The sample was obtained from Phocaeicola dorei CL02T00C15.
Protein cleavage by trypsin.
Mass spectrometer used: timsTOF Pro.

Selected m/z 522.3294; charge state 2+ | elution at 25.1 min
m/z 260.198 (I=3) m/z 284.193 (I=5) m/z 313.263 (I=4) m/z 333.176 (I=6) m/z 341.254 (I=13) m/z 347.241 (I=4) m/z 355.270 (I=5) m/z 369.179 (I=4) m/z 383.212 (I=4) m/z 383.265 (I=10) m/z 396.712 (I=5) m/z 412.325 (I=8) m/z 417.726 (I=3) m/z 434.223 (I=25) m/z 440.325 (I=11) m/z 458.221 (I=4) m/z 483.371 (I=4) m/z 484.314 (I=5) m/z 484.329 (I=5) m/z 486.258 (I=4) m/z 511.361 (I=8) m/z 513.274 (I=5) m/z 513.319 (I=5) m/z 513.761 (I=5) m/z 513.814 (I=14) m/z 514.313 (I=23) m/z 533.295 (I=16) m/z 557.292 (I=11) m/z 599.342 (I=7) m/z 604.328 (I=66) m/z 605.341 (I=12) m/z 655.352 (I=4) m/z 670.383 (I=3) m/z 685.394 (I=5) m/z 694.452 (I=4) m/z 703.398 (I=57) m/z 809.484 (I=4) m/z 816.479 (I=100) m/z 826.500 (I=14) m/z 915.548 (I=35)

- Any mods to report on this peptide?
  Negative.

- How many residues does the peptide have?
  Number of residues: 10.

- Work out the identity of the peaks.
  y3 +DAK 333.176 | y4 +T 434.223 | y5 +V 533.295 | y6 +A 604.328 | y7 +V 703.398 | y8 +I 816.479 | y9 +V 915.548 | b3 +KVI 341.254 | b4 +V 440.325 | b5 +A 511.361 | b8 +VTD 826.500 | b7-NH3 694.452 | a3 313.263 | a4 412.325 | prec-H2O++ 513.319 | prec-NH3++ 513.814 | int. VIVA 383.265

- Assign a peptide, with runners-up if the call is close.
  KVIVAVTDAK, 99%

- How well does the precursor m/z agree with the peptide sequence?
  A theoretical m/z of 522.3266 puts the error at +5.4 ppm.

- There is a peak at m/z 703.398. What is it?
  Identity of m/z 703.398: y7 - the last 7 residues (VAVTDAK), charge 1+.

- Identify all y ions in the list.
  y3, y4, y5, y6, y7, y8 and y9.

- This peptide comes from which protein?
  Glucose-6-phosphate isomerase (pgi, A0AA37KKW3), residues 171 to 180.